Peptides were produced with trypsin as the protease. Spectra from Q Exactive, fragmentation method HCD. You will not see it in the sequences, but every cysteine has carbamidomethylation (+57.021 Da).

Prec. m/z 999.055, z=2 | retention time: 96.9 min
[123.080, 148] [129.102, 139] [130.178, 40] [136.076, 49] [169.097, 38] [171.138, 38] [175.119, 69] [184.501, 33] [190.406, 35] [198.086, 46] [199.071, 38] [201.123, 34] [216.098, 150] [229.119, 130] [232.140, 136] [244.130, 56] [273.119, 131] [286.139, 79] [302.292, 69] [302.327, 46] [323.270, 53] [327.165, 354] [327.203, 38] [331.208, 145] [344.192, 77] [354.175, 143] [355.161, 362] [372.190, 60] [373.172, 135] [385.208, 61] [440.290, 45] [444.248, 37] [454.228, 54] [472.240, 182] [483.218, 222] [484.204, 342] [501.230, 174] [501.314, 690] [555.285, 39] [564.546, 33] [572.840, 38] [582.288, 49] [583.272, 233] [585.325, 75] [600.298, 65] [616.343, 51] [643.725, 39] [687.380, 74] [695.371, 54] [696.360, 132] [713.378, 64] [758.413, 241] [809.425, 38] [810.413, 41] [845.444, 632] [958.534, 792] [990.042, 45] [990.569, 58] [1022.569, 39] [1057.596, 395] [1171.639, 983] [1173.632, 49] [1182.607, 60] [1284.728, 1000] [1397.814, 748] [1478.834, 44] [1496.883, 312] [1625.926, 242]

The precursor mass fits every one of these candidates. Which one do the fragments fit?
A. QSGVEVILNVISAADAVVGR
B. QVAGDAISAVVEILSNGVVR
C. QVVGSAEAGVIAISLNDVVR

A

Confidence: 99%
Ions assigned: 175.119 -> y_1 | 198.086 -> b_2-H2O | 199.071 -> b_2-NH3 | 201.123 -> internal IS | 216.098 -> b_2 | 229.119 -> internal VE | 232.140 -> y_2 | 244.130 -> internal SGV | 273.119 -> b_3 | 286.139 -> internal GVE | 327.203 -> internal LNV | 331.208 -> y_3 | 344.192 -> a_4 | 354.175 -> b_4-H2O | 355.161 -> b_4-NH3 | 372.190 -> b_4 | 373.172 -> internal SGVE | 385.208 -> internal GVEV | 440.290 -> internal VILN | 483.218 -> b_5-H2O | 484.204 -> b_5-NH3 | 501.230 -> b_5 | 501.314 -> y_5 | 582.288 -> b_6-H2O | 583.272 -> b_6-NH3 | 600.298 -> b_6 | 616.343 -> y_6 | 687.380 -> y_7 | 695.371 -> b_7-H2O | 696.360 -> b_7-NH3 | 713.378 -> b_7 | 758.413 -> y_8 | 845.444 -> y_9 | 958.534 -> y_10 | 990.042 -> precursor-H2O++ | 1057.596 -> y_11 | 1171.639 -> y_12 | 1284.728 -> y_13 | 1397.814 -> y_14 | 1496.883 -> y_15 | 1625.926 -> y_16